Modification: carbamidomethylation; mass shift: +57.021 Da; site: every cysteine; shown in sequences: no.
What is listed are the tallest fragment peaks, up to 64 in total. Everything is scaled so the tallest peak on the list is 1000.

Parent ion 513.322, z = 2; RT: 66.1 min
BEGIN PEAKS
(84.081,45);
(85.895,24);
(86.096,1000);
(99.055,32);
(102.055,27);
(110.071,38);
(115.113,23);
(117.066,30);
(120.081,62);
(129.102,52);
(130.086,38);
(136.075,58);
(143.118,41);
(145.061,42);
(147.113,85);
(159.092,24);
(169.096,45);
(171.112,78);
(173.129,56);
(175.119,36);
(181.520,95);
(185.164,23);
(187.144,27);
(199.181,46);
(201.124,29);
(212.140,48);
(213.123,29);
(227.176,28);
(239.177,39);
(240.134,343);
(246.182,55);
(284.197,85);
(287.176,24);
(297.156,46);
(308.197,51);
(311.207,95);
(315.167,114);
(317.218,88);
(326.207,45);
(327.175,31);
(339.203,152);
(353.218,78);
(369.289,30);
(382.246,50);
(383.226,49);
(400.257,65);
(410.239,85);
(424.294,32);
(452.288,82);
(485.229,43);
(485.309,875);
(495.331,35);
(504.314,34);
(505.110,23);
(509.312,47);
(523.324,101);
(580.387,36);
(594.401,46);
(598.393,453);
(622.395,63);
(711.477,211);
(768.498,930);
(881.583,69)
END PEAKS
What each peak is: 147.11: y1 +K, 246.18: y2 +V, 317.22: y3 +A, 485.31: y5 +PA, 598.39: y6 +L, 711.48: y7 +L, 768.50: y8 +G, 881.58: y9 +L, 145.06: b2 +GS, 315.17: b4 +LG, 129.10: y1-H2O, 130.09: y1-NH3, 240.13: b3-H2O, 297.16: b4-H2O, 410.24: b5-H2O, 523.32: b6-H2O, 117.07: a2, 504.31: precursor-H2O²⁺, 143.12: int. LG-CO, 169.10: int. PA, 171.11: int. LG, 173.13: int. SL-CO, 199.18: int. LL-CO, 201.12: int. SL, 227.18: int. LL, 284.20: int. LGL, 339.20: int. PAAV, 353.22: int. LPAA, 84.08: K-NH3 immonium, 86.10: L/I immonium
Candidate: GSLGLLPAAVK (confidence 0.99)
Calculated mass: 1024.6281 Da
Share of listed intensity explained: 79%
Bond coverage: 8 of 10
Protein match: Formation of crista junctions protein 1 (TGME49_213670, S8F910)
Organism: Toxoplasma gondii
Precursor neutral mass: 1024.629 Da
Residues the ladder does not order: G1-S2, P7-A8

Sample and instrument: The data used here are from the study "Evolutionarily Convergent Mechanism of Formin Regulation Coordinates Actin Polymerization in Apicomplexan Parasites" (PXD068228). This one is from Toxoplasma gondii ME49. Bead-bound proteins boiled in reducing buffer, partly separated on 12% Bis-Tris gel, Coomassie-stained, excised, reduced, alkylated, trypsin-digested in gel; 2 h C18 nanoLC on Orbitrap Eclipse, data-dependent HCD MS2. Experimental condition: strain: ME49; extract: in-gel tryptic digest. For digestion, trypsin was used. Measurements were performed with Orbitrap Eclipse as the instrument.